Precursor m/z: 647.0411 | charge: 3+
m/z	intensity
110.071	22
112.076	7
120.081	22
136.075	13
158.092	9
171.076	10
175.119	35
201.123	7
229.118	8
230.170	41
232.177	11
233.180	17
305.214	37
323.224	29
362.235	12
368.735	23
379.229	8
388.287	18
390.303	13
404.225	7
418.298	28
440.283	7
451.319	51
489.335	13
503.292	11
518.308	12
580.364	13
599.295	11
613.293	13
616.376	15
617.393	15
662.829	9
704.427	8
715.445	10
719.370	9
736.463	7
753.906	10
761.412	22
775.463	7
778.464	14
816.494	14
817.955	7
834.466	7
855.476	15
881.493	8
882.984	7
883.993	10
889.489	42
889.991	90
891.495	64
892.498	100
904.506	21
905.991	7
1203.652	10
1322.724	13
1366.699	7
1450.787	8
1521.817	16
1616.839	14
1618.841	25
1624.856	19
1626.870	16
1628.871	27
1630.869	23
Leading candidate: (tmtpro)-IAQSAELADREK(tmtpro) - 99%
Theoretical neutral mass: 1938.1031 Da
Precursor error: -0.9 ppm
Matched intensity: 27%
Backbone bonds with an ion: 9 of 11
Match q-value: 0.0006
Protein match: Microtubule-actin cross-linking factor 1, isoforms 6/7 (MACF1, O94854)
Precursor neutral mass: 1938.101 Da
Residues whose order the peaks leave open: L7-D9
Fragment ions: {"cleaved tag": 305.214, "y3++": 368.735, "a1+": 390.303, "b1+": 418.298, "y1+": 451.319, "b2+": 489.335, "y6++": 518.308, "y2+": 580.364, "b3+": 617.393, "b4+": 704.427, "y3+": 736.463, "y11++": 761.412, "b5+": 775.463, "y4-NH3+": 834.466, "b6+": 904.506, "b9+": 1203.652, "y9+": 1322.724, "y10+": 1450.787, "y11+": 1521.817}

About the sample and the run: This one is from Homo sapiens. The proteins underwent trypsin digestion. For these measurements the instrument was Orbitrap Exploris 480 and fragmentation was done by HCD.